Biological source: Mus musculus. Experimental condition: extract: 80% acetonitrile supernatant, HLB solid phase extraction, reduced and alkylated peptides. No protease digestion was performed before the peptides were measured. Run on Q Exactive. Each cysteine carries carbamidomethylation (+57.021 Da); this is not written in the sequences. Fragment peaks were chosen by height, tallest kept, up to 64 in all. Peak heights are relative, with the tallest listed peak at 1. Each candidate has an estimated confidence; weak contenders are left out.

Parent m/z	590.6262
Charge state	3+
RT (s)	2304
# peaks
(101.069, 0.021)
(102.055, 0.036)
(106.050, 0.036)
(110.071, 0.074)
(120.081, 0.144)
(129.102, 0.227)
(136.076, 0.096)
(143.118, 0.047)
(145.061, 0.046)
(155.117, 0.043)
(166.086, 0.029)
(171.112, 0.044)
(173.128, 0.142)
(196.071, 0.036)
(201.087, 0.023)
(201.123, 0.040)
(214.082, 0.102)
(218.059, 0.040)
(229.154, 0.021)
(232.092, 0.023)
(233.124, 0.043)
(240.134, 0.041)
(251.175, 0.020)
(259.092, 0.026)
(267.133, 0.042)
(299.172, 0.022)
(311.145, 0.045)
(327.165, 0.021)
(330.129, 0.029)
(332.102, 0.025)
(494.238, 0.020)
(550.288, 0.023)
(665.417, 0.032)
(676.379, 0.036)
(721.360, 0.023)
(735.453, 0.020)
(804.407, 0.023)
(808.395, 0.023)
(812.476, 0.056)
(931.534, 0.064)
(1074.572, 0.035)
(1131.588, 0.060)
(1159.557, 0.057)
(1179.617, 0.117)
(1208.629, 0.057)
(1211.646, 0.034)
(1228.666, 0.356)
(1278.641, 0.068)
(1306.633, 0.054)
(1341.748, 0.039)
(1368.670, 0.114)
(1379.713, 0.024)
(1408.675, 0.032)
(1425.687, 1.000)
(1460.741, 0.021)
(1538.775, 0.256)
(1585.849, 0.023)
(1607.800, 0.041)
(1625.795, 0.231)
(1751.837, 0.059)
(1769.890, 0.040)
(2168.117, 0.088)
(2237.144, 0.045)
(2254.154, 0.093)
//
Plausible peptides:
  GSSLGCNYPRKPSVFT	99%
Mods: only the fixed ones
Calculated monoisotopic mass: 1768.8567 Da
Precursor mass error: +0.1 ppm
Share of listed intensity explained: 55%
Protein match: Chymotrypsin-like elastase family member 2A (Cela2a, P05208)
Location: 240-255
Neutral mass: 1768.857 Da
Order not shown by the fragments: G1-S2, N7-Y8, P9-K11, P12-V14, F15-T16
Peak annotations:
102.055 → y1-18
120.081 → immonium F
136.076 → immonium Y
143.118 → LG-28 internal
145.061 → b2
171.112 → LG internal
173.128 → SL-28 internal
201.123 → SL internal
214.082 → b3-18
218.059 → GC internal
232.092 → b3
267.133 → y2
327.165 → b4-18
332.102 → GCN internal
550.288 → y5
804.407 → y14-18^2+
931.534 → y8
1208.629 → y10
1368.670 → y11
1408.675 → y12-17
1425.687 → y12
1538.775 → y13
1607.800 → y14-18
1625.795 → y14